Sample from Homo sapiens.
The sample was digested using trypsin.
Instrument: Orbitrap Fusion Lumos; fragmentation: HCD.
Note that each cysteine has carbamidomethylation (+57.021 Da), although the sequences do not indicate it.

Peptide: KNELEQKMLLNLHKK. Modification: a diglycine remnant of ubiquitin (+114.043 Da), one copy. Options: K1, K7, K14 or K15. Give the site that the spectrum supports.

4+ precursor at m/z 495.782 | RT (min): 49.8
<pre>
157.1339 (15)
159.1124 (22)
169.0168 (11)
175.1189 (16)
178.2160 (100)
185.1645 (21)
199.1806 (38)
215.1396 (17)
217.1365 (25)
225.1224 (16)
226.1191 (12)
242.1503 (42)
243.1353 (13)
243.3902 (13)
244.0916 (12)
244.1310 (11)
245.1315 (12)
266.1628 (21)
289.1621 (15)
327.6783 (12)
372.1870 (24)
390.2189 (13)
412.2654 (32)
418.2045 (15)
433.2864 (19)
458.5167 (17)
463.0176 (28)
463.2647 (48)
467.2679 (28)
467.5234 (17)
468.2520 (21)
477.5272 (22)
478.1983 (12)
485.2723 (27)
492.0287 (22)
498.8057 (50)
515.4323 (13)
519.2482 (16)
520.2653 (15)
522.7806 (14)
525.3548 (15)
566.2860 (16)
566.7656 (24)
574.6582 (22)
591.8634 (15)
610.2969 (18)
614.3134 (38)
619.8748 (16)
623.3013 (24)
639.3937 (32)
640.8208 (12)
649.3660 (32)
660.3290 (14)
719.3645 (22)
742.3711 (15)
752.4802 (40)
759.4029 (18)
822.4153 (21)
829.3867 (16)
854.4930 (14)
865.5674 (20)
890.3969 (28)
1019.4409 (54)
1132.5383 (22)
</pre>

Modification site K7, peptide KNELEQK(+114.04)MLLNLHKK. K7, not K1, is consistent with b3 at 372.1870, b4 at 485.2723 and b5 at 614.3134. K7 fits y3 at 412.2654, y8++ at 498.8057 and y6 at 752.4802; the alternative, K14, fails to. Modification at K7 explains y3 at 412.2654, y8++ at 498.8057 and y6 at 752.4802; modification at K15 does not.

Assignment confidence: 99%
Explained peaks: y8++ at 498.8057, y6 at 752.4802, b5 at 614.3134, y3 at 412.2654, y5 at 639.3937, b4-H2O at 467.2679, b4 at 485.2723, b3 at 372.1870, b4-NH3 at 468.2520, y7 at 865.5674, y7++ at 433.2864, y9++ at 619.8748, b6 at 742.3711, y4 at 525.3548, b4++ at 243.1353, b2-NH3 at 226.1191